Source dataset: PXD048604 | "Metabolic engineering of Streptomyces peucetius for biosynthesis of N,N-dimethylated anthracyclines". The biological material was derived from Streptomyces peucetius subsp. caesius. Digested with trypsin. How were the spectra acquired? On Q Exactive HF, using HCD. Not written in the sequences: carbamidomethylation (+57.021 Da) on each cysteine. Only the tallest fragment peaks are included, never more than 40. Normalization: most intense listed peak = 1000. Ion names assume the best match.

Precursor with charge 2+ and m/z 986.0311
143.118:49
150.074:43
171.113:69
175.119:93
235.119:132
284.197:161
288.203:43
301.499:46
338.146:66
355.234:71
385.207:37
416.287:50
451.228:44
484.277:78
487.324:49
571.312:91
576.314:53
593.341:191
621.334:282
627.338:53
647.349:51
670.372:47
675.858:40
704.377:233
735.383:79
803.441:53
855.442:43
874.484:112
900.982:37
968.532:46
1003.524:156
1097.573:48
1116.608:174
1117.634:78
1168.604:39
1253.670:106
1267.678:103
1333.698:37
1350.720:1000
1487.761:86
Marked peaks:
175.119	y1 +R
704.377	y6
803.441	y7 +V
874.484	y8 +A
1003.524	y9 +E
1116.608	y10 +L
1253.670	y11 +H
627.338	y11^2
1350.720	y12 +P
675.858	y12^2
900.982	y16^2
171.113	b2 +AV
284.197	b3 +L
355.234	b4 +A
484.277	b5 +E
621.334	b6 +H
855.442	b8 +PH
968.532	b9 +L
1097.573	b10 +E
1168.604	b11 +A
1267.678	b12 +V
1333.698	y12-NH3
735.383	y13-H2O^2
143.118	a2
593.341	a6
235.119	internal HP
338.146	internal AEH
451.228	internal LAEH
647.349	internal PHLEAV
Top candidate: AVLAEHPHLEAVPTLSMR
Confidence: very strong
Runners-up: none found
Modified residues: none
Share of listed intensity explained: 85%
Backbone bonds with an ion: 12 of 17
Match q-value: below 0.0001
Neutral mass: 1970.048 Da